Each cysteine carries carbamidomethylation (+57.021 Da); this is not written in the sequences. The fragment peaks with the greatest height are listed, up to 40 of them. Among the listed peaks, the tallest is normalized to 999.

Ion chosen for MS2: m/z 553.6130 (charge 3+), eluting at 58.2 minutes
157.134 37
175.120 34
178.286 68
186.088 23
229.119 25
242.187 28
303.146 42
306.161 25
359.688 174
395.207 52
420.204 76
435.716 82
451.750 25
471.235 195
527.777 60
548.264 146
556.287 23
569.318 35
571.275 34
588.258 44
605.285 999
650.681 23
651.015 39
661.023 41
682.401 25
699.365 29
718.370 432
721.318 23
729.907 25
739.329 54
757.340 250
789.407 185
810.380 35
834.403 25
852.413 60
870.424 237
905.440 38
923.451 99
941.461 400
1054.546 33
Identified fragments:
* 175.120 = y1 +R
* 306.161 = y2 +M
* 420.204 = y3 +N
* 548.264 = y4 +Q
* 605.285 = y5 +G
* 303.146 = y5++
* 718.370 = y6 +L
* 359.688 = y6++
* 789.407 = y7 +A
* 395.207 = y7++
* 451.750 = y8++ +L
* 571.275 = b6
* 757.340 = b8 +GE
* 870.424 = b9 +L
* 941.461 = b10 +A
* 1054.546 = b11 +L
* 588.258 = y5-NH3
* 739.329 = b8-H2O
* 852.413 = b9-H2O
* 923.451 = b10-H2O
* 186.088 = GQ internal
* 229.119 = DL internal
What it could be:
1) GPSTDLGELALGQNMR, very strong
Monoisotopic mass: 1657.8094 Da
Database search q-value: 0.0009
Protein match: DNA-directed RNA polymerase subunit beta (rpoB, P0A8V4)
Protein positions: 786-801
Specificity: one end was not made by the enzyme
Residues whose order the peaks leave open: G1-L6, G7-E8

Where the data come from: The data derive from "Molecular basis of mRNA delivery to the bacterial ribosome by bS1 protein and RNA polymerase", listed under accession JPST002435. Origin (species): Escherichia coli. Sample conditions: fraction: peptide SEC fraction 8. Protease used: trypsin. Spectra were acquired by HCD fragmentation; the instrument was Orbitrap Fusion Lumos.